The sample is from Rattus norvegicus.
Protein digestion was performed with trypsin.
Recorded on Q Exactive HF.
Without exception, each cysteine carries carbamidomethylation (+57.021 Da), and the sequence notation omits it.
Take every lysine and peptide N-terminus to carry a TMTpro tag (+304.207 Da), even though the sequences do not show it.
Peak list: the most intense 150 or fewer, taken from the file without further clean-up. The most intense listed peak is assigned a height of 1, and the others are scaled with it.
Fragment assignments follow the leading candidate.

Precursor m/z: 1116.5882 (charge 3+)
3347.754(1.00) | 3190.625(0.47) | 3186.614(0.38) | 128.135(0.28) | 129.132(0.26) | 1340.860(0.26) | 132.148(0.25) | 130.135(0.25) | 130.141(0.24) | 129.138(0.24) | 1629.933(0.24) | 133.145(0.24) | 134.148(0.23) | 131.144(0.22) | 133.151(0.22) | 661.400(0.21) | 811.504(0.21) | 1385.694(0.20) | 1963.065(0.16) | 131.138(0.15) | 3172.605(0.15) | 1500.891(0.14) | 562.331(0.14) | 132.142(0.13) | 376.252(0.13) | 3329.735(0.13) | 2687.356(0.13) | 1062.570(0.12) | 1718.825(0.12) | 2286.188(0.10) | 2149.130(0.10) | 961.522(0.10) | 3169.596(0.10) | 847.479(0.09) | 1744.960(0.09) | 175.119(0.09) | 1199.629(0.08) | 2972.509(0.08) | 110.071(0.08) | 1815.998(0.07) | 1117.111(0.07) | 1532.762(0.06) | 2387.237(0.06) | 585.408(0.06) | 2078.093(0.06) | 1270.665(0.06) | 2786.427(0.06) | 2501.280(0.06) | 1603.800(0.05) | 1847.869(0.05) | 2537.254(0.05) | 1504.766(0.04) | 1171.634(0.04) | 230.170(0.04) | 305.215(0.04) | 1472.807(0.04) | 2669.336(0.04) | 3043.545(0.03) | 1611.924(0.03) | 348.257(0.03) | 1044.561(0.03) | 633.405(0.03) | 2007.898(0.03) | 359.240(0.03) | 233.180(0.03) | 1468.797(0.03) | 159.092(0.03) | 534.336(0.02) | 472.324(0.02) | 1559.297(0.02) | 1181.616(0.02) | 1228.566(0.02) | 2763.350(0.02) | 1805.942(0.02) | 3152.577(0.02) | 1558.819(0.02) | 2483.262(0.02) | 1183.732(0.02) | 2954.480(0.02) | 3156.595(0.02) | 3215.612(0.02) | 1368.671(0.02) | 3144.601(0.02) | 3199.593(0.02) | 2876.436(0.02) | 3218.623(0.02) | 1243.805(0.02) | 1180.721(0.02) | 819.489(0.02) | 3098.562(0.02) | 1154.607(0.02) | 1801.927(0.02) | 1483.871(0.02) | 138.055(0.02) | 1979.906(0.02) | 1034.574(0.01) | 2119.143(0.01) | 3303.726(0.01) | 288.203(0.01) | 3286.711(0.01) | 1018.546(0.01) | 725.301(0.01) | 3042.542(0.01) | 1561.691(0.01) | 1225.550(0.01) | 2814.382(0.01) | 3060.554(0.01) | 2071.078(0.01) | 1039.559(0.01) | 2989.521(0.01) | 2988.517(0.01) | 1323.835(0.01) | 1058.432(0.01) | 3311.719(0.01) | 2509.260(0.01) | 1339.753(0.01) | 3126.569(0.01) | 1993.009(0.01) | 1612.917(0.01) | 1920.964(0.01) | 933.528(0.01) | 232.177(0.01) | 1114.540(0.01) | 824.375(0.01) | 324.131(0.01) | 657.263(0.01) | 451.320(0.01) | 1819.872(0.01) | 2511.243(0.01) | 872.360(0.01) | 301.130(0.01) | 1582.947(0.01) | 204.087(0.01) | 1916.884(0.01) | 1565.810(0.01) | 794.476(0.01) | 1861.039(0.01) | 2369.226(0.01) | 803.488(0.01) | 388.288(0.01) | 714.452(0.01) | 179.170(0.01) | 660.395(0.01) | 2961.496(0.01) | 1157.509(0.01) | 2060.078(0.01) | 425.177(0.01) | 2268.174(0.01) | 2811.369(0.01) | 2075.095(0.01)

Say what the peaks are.
110.07 is imm(H); 128.14 is reporter ion; 129.13 is reporter ion; 129.14 is reporter ion; 130.14 is reporter ion; 130.14 is reporter ion; 131.14 is reporter ion; 131.14 is reporter ion; 132.14 is reporter ion; 132.15 is reporter ion; 133.15 is reporter ion; 133.15 is reporter ion; 134.15 is reporter ion; 159.09 is imm(W); 175.12 is y1; 288.20 is y2; 301.13 is internal WN; 305.22 is whole tag; 324.13 is internal HAD; 348.26 is a1; 359.24 is y3; 376.25 is b1; 425.18 is internal THAD; 472.32 is y4; 534.34 is a2; 562.33 is b2; 585.41 is y5; 633.41 is a3; 661.40 is b3; 714.45 is y6; 794.48 is y7-NH3; 811.50 is y7; 819.49 is a4; 847.48 is b4; 933.53 is a5; 961.52 is b5; 1034.57 is a6; 1039.56 is y15^2; 1044.56 is b6-H2O; 1062.57 is b6; 1171.63 is a7; 1181.62 is b7-H2O; 1199.63 is b7; 1243.81 is y8; 1270.67 is b8; 1323.84 is y9-NH3; 1340.86 is y9; 1368.67 is b9-NH3; 1385.69 is b9; 1483.87 is y10-NH3; 1500.89 is y10; 1504.77 is a10; 1532.76 is b10; 1603.80 is b11; 1611.92 is y11-H2O; 1612.92 is y11-H2O+i; 1629.93 is y11; 1718.83 is b12; 1744.96 is y12; 1816.00 is y13; 1819.87 is a13; 1847.87 is b13; 1963.07 is y14; 1979.91 is a14; 2007.90 is b14; 2060.08 is y15-H2O; 2078.09 is y15; 2149.13 is y16; 2268.17 is y17-H2O; 2286.19 is y17; 2369.23 is y18-H2O; 2387.24 is y18; 2483.26 is y19-H2O; 2501.28 is y19; 2509.26 is a16; 2537.25 is b16; 2669.34 is y20-H2O; 2687.36 is y20; 2763.35 is b18; 2786.43 is y21; 2876.44 is b19; 2954.48 is y22-H2O; 2972.51 is y22; 3042.54 is b21-H2O; 3043.55 is b21-NH3; 3060.55 is b21; 3156.60 is b22-NH3; 3347.75 is prec

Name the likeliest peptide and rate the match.
#1 AWVWNTHADFADECPKPELLAIR (prob. 0.99)

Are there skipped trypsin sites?
Zero.

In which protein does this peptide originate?
RAN binding protein 1 (Ranbp1, D4A2G9), residues 135 to 157.

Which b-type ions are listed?
b1, b2, b3, b4, b5, b6, b7, b8, b9, b10, b11, b12, b13, b14, b16, b18, b19 and b21.